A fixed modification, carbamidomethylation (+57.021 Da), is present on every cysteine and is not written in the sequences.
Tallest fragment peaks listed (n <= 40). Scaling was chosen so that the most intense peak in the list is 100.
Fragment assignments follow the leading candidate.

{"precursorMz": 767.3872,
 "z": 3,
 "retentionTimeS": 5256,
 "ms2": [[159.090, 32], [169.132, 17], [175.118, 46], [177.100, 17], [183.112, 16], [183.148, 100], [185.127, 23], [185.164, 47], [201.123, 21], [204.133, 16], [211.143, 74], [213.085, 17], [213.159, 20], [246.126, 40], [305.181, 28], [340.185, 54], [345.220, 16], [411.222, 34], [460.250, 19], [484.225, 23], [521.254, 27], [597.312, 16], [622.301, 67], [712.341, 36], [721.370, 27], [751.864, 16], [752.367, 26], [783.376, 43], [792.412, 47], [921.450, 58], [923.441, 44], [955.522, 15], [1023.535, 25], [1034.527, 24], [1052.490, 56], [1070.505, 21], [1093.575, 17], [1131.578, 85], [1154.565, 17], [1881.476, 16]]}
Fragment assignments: 204.133 y(2) | 305.181 y(3) | 521.254 y(5) | 622.301 y(6) | 721.370 y(7) | 792.412 y(8) | 921.450 y(9) | 1034.527 y(10) | 1131.578 y(11) | 484.225 b(4) | 597.312 b(5) | 712.341 b(6) | 783.376 b(7) | 1070.505 b(9) | 1052.490 b(9)-H2O | 183.112 internal-TV-H2O | 183.148 internal-PL-CO | 201.123 internal-TV | 211.143 internal-PL | 340.185 internal-PLE | 411.222 internal-PLEA | 159.090 Imm-W
Rank 1: AFQHLDAWTVPLEAVTSETGK
Confidence: very strong, 99%
Other possibilities: none in contention
Modifications: none | Elemental formula: C104H158N26O33 | Error: -3.8 ppm | Share of listed intensity explained: 67% | Protein match: Putative Peptidase U62, TldE-like (NITMOv2_4830, A0A0K2GJR6) | Precursor neutral mass: 2299.140 Da

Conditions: Sample origin: Nitrospira moscoviensis. Sample details: run type: fraction series; strain: M-1; genome: NZ_CP011801.1; material: cells; medium: NOB mineral salts medium with nitrite; setting: membrane bioreactor, steady state; extract: soluble protein fraction, high pH reversed-phase fractionated; fraction: high pH fraction 6. Protein cleavage by trypsin. Data acquired on Q Exactive.